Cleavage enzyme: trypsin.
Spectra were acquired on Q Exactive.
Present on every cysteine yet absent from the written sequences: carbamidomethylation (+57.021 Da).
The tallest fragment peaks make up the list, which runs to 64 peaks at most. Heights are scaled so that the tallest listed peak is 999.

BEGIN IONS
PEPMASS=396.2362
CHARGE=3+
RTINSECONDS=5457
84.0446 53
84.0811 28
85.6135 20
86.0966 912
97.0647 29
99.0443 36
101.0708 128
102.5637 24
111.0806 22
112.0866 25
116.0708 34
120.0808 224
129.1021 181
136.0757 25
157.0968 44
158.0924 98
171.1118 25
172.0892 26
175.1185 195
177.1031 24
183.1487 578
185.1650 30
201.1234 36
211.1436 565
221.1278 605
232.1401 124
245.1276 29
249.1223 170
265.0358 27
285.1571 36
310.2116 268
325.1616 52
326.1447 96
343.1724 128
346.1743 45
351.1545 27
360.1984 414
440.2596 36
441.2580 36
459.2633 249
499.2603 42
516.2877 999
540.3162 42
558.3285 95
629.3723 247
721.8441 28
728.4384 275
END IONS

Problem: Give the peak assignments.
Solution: 84.04 = imm Q-NH3 | 86.10 = imm L/I | 101.07 = imm Q | 112.09 = imm R-NH3 | 120.08 = imm F | 129.10 = int(GV-CO) | 157.10 = int(GV) | 158.09 = y1-NH3 | 171.11 = int(IG) | 172.09 = y3-NH3++ | 175.12 = y1 | 183.15 = int(PI-CO) | 211.14 = int(PI) | 221.13 = a2 | 232.14 = y2 | 245.13 = int(FP) | 249.12 = b2 | 285.16 = int(GVQ) | 310.21 = int(PIV) | 343.17 = y3-NH3 | 346.17 = b3 | 360.20 = y3 | 441.26 = y4-H2O | 459.26 = b4 | 499.26 = y5-NH3 | 516.29 = y5 | 540.32 = b5-H2O | 558.33 = b5 | 629.37 = y6 | 728.44 = b7

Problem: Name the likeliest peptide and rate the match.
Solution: TFPIVIGVQGR (confidence 0.99)

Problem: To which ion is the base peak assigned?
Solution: The peak at m/z 516.2877 is assigned to y5, which represents the last 5 residues (GVQGR), charge 1+.

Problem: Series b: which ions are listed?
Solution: b2, b3, b4, b5 and b7.

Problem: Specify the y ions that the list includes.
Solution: y1, y2, y3, y5 and y6.

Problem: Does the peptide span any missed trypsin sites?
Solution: None present.